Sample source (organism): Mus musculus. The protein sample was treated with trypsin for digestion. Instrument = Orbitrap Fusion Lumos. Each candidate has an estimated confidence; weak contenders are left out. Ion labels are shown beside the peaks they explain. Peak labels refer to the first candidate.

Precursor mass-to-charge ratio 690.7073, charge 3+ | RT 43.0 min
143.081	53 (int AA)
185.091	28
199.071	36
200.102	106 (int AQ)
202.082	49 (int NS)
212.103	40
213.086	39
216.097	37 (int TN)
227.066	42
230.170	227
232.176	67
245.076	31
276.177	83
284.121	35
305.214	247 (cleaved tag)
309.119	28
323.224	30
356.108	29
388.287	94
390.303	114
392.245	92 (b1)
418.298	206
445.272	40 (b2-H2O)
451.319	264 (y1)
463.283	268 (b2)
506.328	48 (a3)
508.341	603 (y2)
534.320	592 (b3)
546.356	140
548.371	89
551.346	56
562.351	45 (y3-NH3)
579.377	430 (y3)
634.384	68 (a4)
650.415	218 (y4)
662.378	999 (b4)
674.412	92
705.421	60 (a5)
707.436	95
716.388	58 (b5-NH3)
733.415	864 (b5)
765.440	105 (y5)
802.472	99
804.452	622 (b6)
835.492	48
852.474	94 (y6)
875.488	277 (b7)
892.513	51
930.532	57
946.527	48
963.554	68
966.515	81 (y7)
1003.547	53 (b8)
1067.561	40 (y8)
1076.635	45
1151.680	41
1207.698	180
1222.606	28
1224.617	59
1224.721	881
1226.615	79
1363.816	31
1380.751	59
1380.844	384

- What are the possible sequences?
  (tmtpro)-SAAQAAAQTNSN(deam)AAGK(tmtpro)
Chance of being right: 99%
Competing matches: none in contention